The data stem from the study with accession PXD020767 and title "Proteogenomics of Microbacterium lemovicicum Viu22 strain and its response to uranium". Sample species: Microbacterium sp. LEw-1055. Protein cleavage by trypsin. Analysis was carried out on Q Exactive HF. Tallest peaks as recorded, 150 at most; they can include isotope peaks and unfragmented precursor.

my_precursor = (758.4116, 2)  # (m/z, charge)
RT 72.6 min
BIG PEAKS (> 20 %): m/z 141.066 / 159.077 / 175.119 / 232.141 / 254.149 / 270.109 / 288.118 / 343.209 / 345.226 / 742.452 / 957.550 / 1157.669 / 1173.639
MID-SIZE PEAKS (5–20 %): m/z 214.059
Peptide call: ASEASLNTGLQVLGR
Probability: 99%
Runners-up: none
PTMs: none
Molecular formula: C63H110N20O23
Monoisotopic mass: 1514.8053 Da
Precursor error: +2.2 ppm
Explained intensity: 75%
Bonds covered: 8 of 14
Stretches of unproven order: A1-S2, S5-L6, N7-T8, G9-V12
Peaks accounted for: 175.119 y1, 957.550 y9, 1157.669 y11, 288.118 b3, 232.141 y2, 742.452 y7, 345.226 y3, 141.066 b2-18, 159.077 b2, 270.109 b3-18